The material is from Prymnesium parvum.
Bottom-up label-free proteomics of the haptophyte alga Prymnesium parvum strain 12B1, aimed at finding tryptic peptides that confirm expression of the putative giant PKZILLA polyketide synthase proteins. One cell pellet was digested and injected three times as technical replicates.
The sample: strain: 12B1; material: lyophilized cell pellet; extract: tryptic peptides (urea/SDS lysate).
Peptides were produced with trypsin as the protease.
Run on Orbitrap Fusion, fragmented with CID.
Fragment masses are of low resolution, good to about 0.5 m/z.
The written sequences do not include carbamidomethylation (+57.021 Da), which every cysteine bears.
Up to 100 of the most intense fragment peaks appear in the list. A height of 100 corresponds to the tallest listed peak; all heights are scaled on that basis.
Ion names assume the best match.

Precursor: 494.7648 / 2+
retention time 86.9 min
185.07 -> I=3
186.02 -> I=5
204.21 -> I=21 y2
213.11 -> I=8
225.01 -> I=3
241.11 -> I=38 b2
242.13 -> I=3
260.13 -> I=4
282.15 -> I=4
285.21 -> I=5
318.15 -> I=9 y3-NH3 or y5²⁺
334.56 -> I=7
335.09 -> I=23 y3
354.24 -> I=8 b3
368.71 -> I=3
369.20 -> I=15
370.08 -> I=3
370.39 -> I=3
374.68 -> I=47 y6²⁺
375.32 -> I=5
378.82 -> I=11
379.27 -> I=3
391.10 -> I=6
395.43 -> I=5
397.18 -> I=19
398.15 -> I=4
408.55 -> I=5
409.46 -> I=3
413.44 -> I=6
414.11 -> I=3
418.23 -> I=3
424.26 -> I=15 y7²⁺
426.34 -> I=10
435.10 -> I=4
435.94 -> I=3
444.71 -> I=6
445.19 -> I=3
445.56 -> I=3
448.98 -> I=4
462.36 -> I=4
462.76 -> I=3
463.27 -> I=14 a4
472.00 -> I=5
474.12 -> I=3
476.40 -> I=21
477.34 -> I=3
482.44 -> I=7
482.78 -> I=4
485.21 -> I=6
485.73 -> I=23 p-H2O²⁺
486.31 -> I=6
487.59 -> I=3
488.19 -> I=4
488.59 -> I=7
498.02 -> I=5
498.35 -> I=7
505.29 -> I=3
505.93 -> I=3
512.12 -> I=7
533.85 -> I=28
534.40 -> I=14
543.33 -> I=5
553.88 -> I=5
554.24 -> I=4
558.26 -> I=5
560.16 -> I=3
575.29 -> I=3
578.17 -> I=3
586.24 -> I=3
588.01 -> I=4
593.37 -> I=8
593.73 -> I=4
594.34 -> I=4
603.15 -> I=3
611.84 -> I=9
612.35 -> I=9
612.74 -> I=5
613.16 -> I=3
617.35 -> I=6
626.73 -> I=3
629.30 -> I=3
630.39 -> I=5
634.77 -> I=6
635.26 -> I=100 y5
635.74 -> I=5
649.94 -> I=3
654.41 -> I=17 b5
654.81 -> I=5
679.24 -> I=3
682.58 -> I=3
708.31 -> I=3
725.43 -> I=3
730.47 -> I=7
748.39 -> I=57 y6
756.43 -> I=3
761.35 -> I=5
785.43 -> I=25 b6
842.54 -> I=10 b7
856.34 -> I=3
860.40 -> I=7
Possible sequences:
1. [Formyl]-LVLHYMGK 85%
2. anything else 15%
Modified residues: formylation on the N-terminus
Calculated mass: 987.5212 Da
Precursor mass error: -6.2 ppm
Explained intensity: 47%
Bonds covered: 6 of 7
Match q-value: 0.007
Protein: 60S ribosomal protein L34 (AB1Y20_004793, A0AB34J077)
Residues: 30-37